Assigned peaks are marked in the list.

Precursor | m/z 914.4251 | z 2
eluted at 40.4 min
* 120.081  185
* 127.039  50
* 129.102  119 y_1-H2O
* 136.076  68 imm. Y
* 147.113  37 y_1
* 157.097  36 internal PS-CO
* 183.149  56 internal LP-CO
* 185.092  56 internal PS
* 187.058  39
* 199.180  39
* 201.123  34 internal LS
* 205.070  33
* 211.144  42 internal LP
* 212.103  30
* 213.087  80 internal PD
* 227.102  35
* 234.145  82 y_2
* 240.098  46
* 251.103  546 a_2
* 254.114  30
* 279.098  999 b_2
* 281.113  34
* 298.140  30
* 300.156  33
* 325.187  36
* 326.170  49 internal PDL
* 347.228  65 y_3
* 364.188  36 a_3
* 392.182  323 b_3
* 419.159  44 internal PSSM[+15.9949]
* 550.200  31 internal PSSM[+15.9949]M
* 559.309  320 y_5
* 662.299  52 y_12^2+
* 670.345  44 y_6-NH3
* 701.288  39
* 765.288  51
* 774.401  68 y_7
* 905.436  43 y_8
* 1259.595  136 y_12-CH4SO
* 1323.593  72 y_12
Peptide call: DYLLPSSM[+15.9949]MSQPDLSK
Estimated confidence: probable, 95%
Other possibilities: none in contention
Precursor mass error: -4.0 ppm; Matched intensity: 83%; Precursor neutral mass: 1826.836 Da; Order not fixed by the main ion series: D1-Y2, P5-M8, S10-Q11, P12-D13

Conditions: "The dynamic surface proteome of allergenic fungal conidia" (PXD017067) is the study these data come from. Experimental condition: organism: Alternaria alternata; material: resting conidia. Proteins were proteolysed with trypsin. Spectrometer: Q Exactive.